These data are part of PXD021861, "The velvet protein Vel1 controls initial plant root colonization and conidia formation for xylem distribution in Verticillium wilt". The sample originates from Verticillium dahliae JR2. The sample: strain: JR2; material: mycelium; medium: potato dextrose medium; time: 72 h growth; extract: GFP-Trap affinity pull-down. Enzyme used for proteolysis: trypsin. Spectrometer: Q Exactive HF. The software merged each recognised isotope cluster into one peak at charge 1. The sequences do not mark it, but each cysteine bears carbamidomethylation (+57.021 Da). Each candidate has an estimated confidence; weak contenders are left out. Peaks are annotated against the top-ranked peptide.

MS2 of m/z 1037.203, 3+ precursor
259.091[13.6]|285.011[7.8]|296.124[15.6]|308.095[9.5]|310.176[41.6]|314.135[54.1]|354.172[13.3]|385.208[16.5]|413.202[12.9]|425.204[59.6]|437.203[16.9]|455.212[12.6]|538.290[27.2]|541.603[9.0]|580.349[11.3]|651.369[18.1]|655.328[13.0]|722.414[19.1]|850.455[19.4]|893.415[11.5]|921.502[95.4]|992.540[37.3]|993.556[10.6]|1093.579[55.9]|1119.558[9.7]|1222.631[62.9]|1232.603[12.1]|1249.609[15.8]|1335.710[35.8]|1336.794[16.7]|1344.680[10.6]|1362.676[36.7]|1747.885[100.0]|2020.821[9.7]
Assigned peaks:
- 310.176: y2
- 425.204: y3
- 538.290: y4
- 651.369: y5
- 722.414: y6
- 850.455: y7
- 921.502: y8
- 992.540: y9
- 1093.579: y10
- 1222.631: y11
- 1335.710: y12
- 1747.885: y16
- 259.091: b2
- 1249.609: b12
- 1362.676: b13
- 354.172: b3-H2O
- 455.212: b4-H2O
- 893.415: b8-H2O
- 1344.680: b13-H2O
- 296.124: int PTD-H2O
- 314.135: int PTD
- 413.202: int PTDV
- 655.328: int PTDVLE
Ranked matches:
1) EEITYFGAGPALLPTDVLETAAQALIDYK (confidence 0.99)
Chemical formula: C143H221N31O46
Cleavages seen: 14 of 28
Neutral mass: 3108.587 Da